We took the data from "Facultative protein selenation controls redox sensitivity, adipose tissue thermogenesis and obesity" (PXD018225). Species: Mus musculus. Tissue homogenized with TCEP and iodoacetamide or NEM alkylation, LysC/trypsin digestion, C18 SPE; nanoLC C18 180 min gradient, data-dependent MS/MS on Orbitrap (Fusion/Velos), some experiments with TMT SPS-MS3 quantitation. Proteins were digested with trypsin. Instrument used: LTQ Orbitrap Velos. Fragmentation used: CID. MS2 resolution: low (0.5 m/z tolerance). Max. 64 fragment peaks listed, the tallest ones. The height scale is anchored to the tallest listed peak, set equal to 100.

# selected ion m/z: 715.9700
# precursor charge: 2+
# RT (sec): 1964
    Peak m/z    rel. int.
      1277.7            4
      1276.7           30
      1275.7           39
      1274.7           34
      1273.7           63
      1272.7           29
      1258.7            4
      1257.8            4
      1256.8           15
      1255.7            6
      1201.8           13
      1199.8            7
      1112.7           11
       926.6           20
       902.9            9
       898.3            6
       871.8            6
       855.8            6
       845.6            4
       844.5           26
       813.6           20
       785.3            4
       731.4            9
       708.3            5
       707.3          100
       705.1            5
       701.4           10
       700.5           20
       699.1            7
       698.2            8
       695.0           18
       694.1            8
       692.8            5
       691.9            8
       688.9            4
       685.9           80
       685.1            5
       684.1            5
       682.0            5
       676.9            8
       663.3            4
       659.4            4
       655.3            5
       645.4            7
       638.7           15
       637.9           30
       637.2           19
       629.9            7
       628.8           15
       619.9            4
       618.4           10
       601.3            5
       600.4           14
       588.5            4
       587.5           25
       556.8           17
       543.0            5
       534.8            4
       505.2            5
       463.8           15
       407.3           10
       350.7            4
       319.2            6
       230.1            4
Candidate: [TMT6plex]-K[TMT6plex]ILLWSGR
Reliability: 99%
Modified residues: a TMT 6/10/11-plex tag on the N-terminus and a TMT 6/10/11-plex tag on K1
Chemical formula: C62[13C]8H117N15[15N]2O14
Calculated monoisotopic mass: 1429.9175 Da
Mass error: +5.6 ppm
Share of listed intensity explained: 39%
Protein: Protein FAM162A (Fam162a, Q9D6U8)
Order not fixed by the main ion series: none
Peaks accounted for:
319.2  y3
463.8  b4++
505.2  y4
556.8  b5++
587.5  b1
588.5  b1 isotope
600.4  b6++ or y5-H2O
618.4  y5
628.8  b7++
700.5  b2
701.4  b2 isotope
707.3  precursor-H2O++
731.4  y6
813.6  b3
844.5  y7
845.6  y7 isotope
926.6  b4
1112.7  b5
1199.8  b6
1256.8  b7
1257.8  b7 isotope